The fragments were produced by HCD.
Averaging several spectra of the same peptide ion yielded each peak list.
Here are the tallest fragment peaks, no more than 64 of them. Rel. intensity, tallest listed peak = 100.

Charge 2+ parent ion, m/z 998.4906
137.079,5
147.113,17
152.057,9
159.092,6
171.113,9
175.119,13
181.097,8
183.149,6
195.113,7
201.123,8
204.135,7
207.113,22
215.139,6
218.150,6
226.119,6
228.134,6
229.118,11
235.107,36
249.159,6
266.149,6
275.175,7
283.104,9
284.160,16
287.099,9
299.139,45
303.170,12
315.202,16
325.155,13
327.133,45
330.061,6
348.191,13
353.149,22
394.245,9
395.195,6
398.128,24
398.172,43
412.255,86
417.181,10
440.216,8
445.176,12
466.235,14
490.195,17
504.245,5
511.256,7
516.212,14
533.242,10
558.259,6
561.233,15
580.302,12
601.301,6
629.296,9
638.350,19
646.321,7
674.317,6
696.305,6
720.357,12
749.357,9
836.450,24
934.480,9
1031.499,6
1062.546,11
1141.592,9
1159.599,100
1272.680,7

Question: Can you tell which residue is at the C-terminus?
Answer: Residue: lysine (K).

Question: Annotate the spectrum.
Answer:
- 147.11: y1
- 195.11: int(PP)
- 201.12: y2-NH3
- 207.11: a2
- 218.15: y2
- 235.11: b2
- 266.15: int(PPA)
- 299.14: int(YY-CO)
- 315.20: y3
- 327.13: int(YY)
- 394.25: y4-H2O
- 395.20: int(EPPA)
- 398.17: b3
- 412.26: y4
- 440.22: int(YYL)
- 490.20: int(YYY)
- 533.24: a4
- 561.23: b4
- 580.30: y11++
- 638.35: y6
- 836.45: y8
- 1062.55: y10
- 1141.59: y11-H2O
- 1159.60: y11
- 1272.68: y12

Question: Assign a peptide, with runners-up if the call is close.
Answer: AYYYYLPPEPTPEPPAK, probability 0.99